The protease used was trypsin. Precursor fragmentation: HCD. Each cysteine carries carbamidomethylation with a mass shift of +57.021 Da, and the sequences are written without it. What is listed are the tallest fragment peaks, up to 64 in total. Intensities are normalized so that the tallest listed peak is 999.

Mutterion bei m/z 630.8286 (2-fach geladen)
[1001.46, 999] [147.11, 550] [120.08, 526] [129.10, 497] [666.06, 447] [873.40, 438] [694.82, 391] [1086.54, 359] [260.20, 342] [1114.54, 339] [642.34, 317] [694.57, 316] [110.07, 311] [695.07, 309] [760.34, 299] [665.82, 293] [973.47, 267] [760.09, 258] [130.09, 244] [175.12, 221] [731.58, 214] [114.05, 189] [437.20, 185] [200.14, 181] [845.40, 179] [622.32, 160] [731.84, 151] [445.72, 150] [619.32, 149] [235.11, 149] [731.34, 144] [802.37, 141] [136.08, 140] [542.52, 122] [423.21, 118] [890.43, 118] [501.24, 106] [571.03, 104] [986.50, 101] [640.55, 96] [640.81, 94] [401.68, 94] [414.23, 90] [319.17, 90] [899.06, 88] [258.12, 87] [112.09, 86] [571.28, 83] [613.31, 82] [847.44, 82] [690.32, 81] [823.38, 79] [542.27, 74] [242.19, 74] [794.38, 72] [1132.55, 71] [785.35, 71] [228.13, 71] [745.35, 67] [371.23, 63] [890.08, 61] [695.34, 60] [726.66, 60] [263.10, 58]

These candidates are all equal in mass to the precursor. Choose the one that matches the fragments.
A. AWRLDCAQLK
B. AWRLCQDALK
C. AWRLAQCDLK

A, namely AWRLDCAQLK. b and y ions that find a matching peak: 14 for A, 8 for B and 8 for C.

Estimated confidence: almost certain, 99%
Fragment matches:
112.09  Imm-R-NH3
129.10  y1-H2O
130.09  y1-NH3
147.11  y1
242.19  y2-H2O
258.12  b2
260.20  y2
371.23  y3-NH3
401.68  b6^2
414.23  b3
437.20  b7^2
501.24  b8^2
619.32  y5
622.32  precursor-NH3^2
642.34  b5
785.35  b6-NH3
802.37  b6
847.44  y7
873.40  b7
973.47  a8
986.50  y8-NH3
1001.46  b8
1114.54  b9